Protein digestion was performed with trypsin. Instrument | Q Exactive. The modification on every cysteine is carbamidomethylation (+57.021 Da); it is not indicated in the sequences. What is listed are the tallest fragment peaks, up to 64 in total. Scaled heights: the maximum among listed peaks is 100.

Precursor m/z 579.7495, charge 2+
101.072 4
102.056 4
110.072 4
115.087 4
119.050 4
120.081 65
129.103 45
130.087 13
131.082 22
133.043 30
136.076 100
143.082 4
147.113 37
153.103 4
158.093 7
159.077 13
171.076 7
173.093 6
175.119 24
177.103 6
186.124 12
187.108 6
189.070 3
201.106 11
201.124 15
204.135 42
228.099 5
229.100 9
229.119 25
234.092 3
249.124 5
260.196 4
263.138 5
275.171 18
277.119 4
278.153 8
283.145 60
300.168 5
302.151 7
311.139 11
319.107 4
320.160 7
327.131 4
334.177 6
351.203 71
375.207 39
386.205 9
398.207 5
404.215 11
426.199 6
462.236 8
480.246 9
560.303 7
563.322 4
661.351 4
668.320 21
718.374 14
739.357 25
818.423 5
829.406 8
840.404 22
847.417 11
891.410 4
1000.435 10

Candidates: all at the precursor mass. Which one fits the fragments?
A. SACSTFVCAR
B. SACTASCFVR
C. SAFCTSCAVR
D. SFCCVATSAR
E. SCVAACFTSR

SACTASCFVR, option B. A count of matched b and y ions gives 5 for A, 7 for B, 3 for C, 1 for D and 1 for E.

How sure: high
Fragment matches:
120.081 → immonium F
131.082 → a2
133.043 → immonium C(cam)
158.093 → y1-NH3
159.077 → b2
175.119 → y1
319.107 → b3
668.320 → y5
739.357 → y6
840.404 → y7
1000.435 → y8